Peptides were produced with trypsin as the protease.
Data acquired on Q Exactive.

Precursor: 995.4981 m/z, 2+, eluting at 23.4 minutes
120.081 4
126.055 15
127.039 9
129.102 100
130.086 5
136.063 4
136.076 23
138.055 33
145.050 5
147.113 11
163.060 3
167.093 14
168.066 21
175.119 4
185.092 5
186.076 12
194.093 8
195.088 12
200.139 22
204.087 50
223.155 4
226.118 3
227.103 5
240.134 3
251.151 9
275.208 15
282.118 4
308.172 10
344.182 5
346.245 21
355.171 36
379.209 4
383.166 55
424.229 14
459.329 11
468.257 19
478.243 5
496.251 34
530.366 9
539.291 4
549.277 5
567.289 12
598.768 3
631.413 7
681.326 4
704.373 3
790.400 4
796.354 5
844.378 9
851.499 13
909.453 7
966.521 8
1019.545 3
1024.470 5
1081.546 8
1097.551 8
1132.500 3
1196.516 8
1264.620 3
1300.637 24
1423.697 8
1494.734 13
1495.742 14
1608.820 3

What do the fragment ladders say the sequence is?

At charge 2+, a precursor m/z of 995.4981 gives a neutral mass of 1988.982 Da.

From the C-terminus, the y series, with water plus one proton (19.018) as its origin:
y1 147.113: +128.095 = K
y2 275.208: +128.095 = K
y3 346.245: +71.037 = A
y4 459.329: +113.084 = L/I
y5 530.366: +71.037 = A
y6 631.413: +101.047 = T
y8 851.499: +220.086 = a gap that may be G + Y (this step gives no order)
y9 966.521: +115.022 = D
y10 1081.546: +115.025 = D
y? 1423.697: +342.151 = an unread stretch
y? 1494.734: +71.037 = A
Last y -> MH+ (whole peptide): 495.25 = an unread stretch

Here is the b series, read from the N-terminus and starting from a proton (1.007):
b? 383.166: +382.159 = an unread stretch
b? 496.251: +113.085 = L/I
b? 567.289: +71.038 = A
b? 681.326: +114.037 = N
b? 796.354: +115.028 = D
b? 1024.470: +228.116 = a gap that may be D + L/I, or E + V (this step gives no order)
b? 1196.516: +172.046 = a gap that may be D + G (this step gives no order)

Joining the ladders at b 796.354 and y 1081.546: 113.10 = L/I
Joining the ladders at b 1196.516 and y 851.499: 57.02 = G
Joining the ladders at b 1196.516 and y 631.413: 163.07 = Y

Together the steps give (382.159 Da)LANDLDDGYTALAKK, with each open stretch written as its mass. Mass does not tell L from I, so L stands for either.

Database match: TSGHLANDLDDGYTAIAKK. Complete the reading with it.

- TSGH: calculated 382.160, observed 382.159
The whole peptide comes to 1988.980 Da, against 1988.982 measured.

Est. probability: 99%
Marked peaks: 129.10 -> y1-H2O, 130.09 -> y1-NH3, 136.08 -> imm(Y), 147.11 -> y1, 275.21 -> y2, 282.12 -> internal SGH, 308.17 -> internal GHL, 346.25 -> y3, 355.17 -> a4, 379.21 -> internal GHLA, 383.17 -> b4, 459.33 -> y4, 468.26 -> a5, 478.24 -> b5-H2O, 496.25 -> b5, 530.37 -> y5, 539.29 -> a6, 549.28 -> b6-H2O, 567.29 -> b6, 598.77 -> b12^2, 631.41 -> y6, 681.33 -> b7, 796.35 -> b8, 851.50 -> y8, 966.52 -> y9, 1024.47 -> b10, 1081.55 -> y10, 1196.52 -> b12, 1423.70 -> y13, 1494.73 -> y14, 1495.74 -> y14+i